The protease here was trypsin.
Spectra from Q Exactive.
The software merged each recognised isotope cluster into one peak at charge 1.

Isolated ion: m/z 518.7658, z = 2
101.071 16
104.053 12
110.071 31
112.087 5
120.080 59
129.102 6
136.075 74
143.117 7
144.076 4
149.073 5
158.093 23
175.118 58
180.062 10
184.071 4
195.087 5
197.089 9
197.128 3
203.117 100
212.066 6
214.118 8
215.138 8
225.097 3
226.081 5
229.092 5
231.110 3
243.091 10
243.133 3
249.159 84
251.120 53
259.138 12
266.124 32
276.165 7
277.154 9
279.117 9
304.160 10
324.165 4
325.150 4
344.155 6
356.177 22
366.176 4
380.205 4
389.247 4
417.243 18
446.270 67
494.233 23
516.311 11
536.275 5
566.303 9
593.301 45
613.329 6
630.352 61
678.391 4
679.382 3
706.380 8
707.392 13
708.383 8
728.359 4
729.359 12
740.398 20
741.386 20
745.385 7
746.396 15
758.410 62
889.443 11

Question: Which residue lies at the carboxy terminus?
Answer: R (arginine).

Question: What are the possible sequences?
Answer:
1. FMQNVLER: almost certain, 99%

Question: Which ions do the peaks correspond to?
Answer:
758.41	y6
630.35	y5
120.08	Imm-F
175.12	y1
251.12	a2
158.09	y1-NH3
740.40	y6-H2O
741.39	y6-NH3
417.24	y3
101.07	Imm-Q
104.05	Imm-M
516.31	y4
889.44	y7
304.16	y2
279.12	b2
613.33	y5-NH3
112.09	Imm-R-NH3

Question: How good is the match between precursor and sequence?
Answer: Error in ppm: -0.1 (calculated m/z 518.7659).

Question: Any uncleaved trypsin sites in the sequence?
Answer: Missed sites: 0.